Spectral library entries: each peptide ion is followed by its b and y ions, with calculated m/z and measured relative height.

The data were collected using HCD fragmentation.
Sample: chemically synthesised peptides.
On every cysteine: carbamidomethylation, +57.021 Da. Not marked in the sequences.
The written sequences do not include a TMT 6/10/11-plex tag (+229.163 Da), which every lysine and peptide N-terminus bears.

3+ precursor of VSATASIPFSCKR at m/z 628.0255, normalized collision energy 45
> m/z 175.119 (450) y1
> m/z 266.692 (40) y2++
> m/z 329.239 (570) b1
> m/z 346.707 (30) y3++
> m/z 390.223 (40) y4++
> m/z 416.271 (490) b2
> m/z 463.758 (20) y5++
> m/z 487.308 (610) b3
> m/z 512.284 (340) y6++
> m/z 532.377 (60) y2
> m/z 568.826 (30) y7++
> m/z 588.355 (920) b4
> m/z 612.342 (20) y8++
> m/z 647.861 (20) y9++
> m/z 659.393 (910) b5
> m/z 692.407 (30) y3
> m/z 698.384 (30) y10++
> m/z 733.903 (20) y11++
> m/z 746.425 (830) b6
> m/z 777.419 (60) y12++
> m/z 779.440 (110) y4
> m/z 854.479 (30) b12++
> m/z 859.509 (90) b7
> m/z 926.508 (120) y5
> m/z 1023.561 (1000) y6
> m/z 1103.630 (10) b9
> m/z 1136.645 (80) y7
> m/z 1223.677 (150) y8
> m/z 1294.714 (100) y9
> m/z 1395.762 (70) y10
> m/z 1466.799 (20) y11
> m/z 1553.831 (80) y12

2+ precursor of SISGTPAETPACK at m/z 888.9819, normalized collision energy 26
> m/z 317.202 (190) b1
> m/z 376.276 (170) y1
> m/z 430.286 (310) b2
> m/z 517.318 (210) b3
> m/z 536.306 (130) y2
> m/z 551.792 (50) y8++
> m/z 574.340 (130) b4
> m/z 602.316 (10) y9++
> m/z 675.387 (1000) b5
> m/z 704.396 (600) y4
> m/z 730.884 (20) y12++
> m/z 805.444 (330) y5
> m/z 843.477 (160) b7
> m/z 934.487 (110) y6
> m/z 972.520 (280) b8
> m/z 1005.524 (40) y7
> m/z 1073.568 (290) b9
> m/z 1102.576 (780) y8
> m/z 1203.624 (60) y9
> m/z 1241.657 (40) b11
> m/z 1260.646 (120) y10
> m/z 1347.678 (190) y11
> m/z 1401.688 (40) b12
> m/z 1460.762 (60) y12

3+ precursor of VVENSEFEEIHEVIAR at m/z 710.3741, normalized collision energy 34
> m/z 175.119 (270) y1
> m/z 246.156 (160) y2
> m/z 329.239 (200) b1
> m/z 359.240 (190) y3
> m/z 362.709 (1000) y6++
> m/z 419.251 (210) y7++
> m/z 428.307 (220) b2
> m/z 458.309 (410) y4
> m/z 483.772 (110) y8++
> m/z 548.293 (90) y9++
> m/z 557.350 (250) b3
> m/z 587.351 (680) y5
> m/z 621.828 (150) y10++
> m/z 671.393 (270) b4
> m/z 686.349 (20) y11++
> m/z 724.410 (940) y6
> m/z 729.865 (20) y12++
> m/z 758.425 (240) b5
> m/z 771.885 (90) b11++
> m/z 786.886 (10) y13++
> m/z 836.407 (110) b12++
> m/z 837.494 (220) y7
> m/z 885.941 (50) b13++
> m/z 887.467 (620) b6
> m/z 900.942 (10) y15++
> m/z 942.483 (20) b14++
> m/z 966.537 (180) y8
> m/z 978.002 (10) b15++
> m/z 1034.536 (110) b7
> m/z 1095.579 (130) y9
> m/z 1163.578 (80) b8
> m/z 1242.648 (70) y10
> m/z 1292.621 (140) b9
> m/z 1405.705 (40) b10

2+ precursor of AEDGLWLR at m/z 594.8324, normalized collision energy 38
> m/z 175.119 (1000) y1
> m/z 288.203 (91) y2
> m/z 301.207 (159) b1
> m/z 430.250 (136) b2
> m/z 474.282 (68) y3
> m/z 545.277 (614) b3
> m/z 602.298 (386) b4
> m/z 644.388 (886) y5
> m/z 715.382 (773) b5
> m/z 759.415 (114) y6
> m/z 888.457 (68) y7
> m/z 901.462 (273) b6

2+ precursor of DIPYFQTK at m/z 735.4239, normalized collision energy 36
> m/z 345.197 (1000) b1
> m/z 376.276 (160) y1
> m/z 458.281 (540) b2
> m/z 477.323 (200) y2
> m/z 506.787 (40) y6++
> m/z 555.334 (60) b3
> m/z 563.329 (10) y7++
> m/z 605.382 (170) y3
> m/z 718.397 (120) b4
> m/z 752.450 (200) y4
> m/z 865.466 (80) b5
> m/z 915.514 (100) y5
> m/z 993.524 (70) b6
> m/z 1012.567 (770) y6
> m/z 1094.572 (30) b7
> m/z 1125.651 (110) y7

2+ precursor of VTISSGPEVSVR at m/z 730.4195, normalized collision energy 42
> m/z 175.119 (1000) y1
> m/z 274.187 (150) y2
> m/z 329.239 (740) b1
> m/z 361.219 (190) y3
> m/z 430.286 (670) b2
> m/z 460.288 (560) y4
> m/z 543.370 (280) b3
> m/z 630.402 (300) b4
> m/z 686.383 (120) y6
> m/z 717.434 (190) b5
> m/z 743.405 (170) y7
> m/z 774.456 (540) b6
> m/z 830.437 (100) y8
> m/z 917.469 (280) y9
> m/z 1000.551 (280) b8
> m/z 1030.553 (130) y10
> m/z 1099.620 (50) b9
> m/z 1131.600 (380) y11

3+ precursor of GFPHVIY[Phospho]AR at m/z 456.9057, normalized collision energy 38
> m/z 175.119 (120) y1
> m/z 246.156 (30) y2
> m/z 287.192 (90) b1
> m/z 334.690 (180) b4++
> m/z 384.224 (30) b5++
> m/z 419.702 (20) y6++
> m/z 434.260 (1000) b2
> m/z 440.766 (10) b6++
> m/z 468.229 (10) y7++
> m/z 489.186 (120) y3
> m/z 531.313 (110) b3
> m/z 602.270 (360) y4
> m/z 668.372 (60) b4
> m/z 701.338 (270) y5
> m/z 838.397 (40) y6